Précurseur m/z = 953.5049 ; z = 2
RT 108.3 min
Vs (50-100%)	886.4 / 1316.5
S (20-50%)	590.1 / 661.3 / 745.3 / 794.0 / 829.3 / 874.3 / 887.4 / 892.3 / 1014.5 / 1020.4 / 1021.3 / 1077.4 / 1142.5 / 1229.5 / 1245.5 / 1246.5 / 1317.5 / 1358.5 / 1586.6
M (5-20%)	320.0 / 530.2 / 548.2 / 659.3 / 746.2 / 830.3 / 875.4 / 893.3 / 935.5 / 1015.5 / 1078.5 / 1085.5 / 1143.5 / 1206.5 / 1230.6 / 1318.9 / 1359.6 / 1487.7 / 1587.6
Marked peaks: 320.0 [y3 +TSL]; 590.1 [y6 +GNV]; 661.3 [y7 +A]; 829.3 [y9 +PA]; 886.4 [y10 +G]; 1014.5 [y11 +K]; 1085.5 [y12 +A]; 1142.5 [y13 +G]; 1229.5 [y14 +S]; 1358.5 [y15 +E]; 548.2 [b5]; 892.3 [b9]; 1020.4 [b10 +K]; 1077.4 [b11 +G]; 1245.5 [b13 +PA]; 1316.5 [b14 +A]; 1487.7 [b16 +GN]; 1586.6 [b17 +V]; 794.0 [b17²⁺]; 530.2 [b5-H2O]; 874.3 [b9-H2O]; 659.3 [b6-H2O or b14²⁺]; 830.3 [y9 M+1]; 875.4 [b9-H2O M+1]; 887.4 [y10 M+1]; 893.3 [b9 M+1]; 1015.5 [y11 M+1]; 1021.3 [b10 M+1]; 1078.5 [b11 M+1]; 1143.5 [y13 M+1]; 1230.6 [y14 M+1]; 1246.5 [b13 M+1]; 1317.5 [b14 M+1]; 1359.6 [y15 M+1]; 1587.6 [b17 M+1]
What it could be:
1. VSFTIESGAKGPAAGNVTSL (prob. 0.99)
Monoisotopic mass: 1904.9844 Da | Precursor error: +5.7 ppm | Neutral mass: 1904.995 Da | Stretches of unproven order: V1-I5, P12-A13, G15-N16, T18-L20

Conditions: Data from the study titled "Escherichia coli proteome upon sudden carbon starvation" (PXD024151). Source organism: Escherichia coli. Experimental condition: material: cells. enzyme=trypsin. Fragmentation was carried out by CID, with LTQ Orbitrap Elite as the instrument. Fragment tolerance: 0.5 m/z.